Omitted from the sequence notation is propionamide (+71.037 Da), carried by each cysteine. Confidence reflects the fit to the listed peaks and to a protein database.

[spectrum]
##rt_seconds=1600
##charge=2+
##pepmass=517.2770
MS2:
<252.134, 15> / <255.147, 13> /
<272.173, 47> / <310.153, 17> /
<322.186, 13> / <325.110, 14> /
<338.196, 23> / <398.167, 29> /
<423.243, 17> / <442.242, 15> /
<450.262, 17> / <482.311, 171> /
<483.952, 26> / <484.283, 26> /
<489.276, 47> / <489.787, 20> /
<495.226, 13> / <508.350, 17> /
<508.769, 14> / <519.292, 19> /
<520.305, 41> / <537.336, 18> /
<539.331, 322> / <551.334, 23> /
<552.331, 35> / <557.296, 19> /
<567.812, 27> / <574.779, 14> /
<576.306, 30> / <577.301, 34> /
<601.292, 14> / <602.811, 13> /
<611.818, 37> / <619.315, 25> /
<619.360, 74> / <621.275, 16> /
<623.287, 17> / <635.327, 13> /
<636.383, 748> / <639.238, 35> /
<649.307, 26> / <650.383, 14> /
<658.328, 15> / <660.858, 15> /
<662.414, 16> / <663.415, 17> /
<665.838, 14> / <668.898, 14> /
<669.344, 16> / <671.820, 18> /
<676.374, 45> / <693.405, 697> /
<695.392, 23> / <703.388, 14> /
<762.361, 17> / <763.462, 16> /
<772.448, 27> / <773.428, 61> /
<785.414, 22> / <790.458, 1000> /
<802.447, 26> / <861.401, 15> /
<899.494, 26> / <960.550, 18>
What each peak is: y2 272.173 | y4 482.311 | y5 539.331 | y6 636.383 | y7 693.405 | y8 790.458 | b5 398.167 | b6 495.226 | y2-NH3 255.147 | y6-NH3 619.360 | y7-NH3 676.374 | y8-NH3 773.428 | precursor-NH3^2 508.769 | int(PGP) 252.134 | int(PGPGPL) 519.292
Leading candidate: GGEPGPGPLPR [99%]
Mods: none; Theoretical neutral mass: 1032.5352 Da; Precursor mass error: +4.1 ppm; Intensity explained: 76%; Backbone bonds with an ion: 6 of 10; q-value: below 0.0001; Protein match: Dystrophia myotonica WD repeat-containing protein (DMWD, Q09019); Position in protein: 478-488; Taxon: Homo sapiens; Residues the ladder does not order: G1-E3, P8-L9, P10-R11

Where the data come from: organism=Homo sapiens. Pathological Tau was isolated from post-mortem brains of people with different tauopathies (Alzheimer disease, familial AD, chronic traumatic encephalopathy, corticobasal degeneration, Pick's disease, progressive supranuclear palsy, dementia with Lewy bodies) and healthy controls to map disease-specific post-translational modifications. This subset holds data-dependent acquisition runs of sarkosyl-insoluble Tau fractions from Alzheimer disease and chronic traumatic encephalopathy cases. Experimental condition: material: cerebral cortex; clinical group: chronic traumatic encephalopathy; extract: sarkosyl-insoluble fraction. Proteins were subjected to digestion with trypsin. The measurements were made on timsTOF Pro.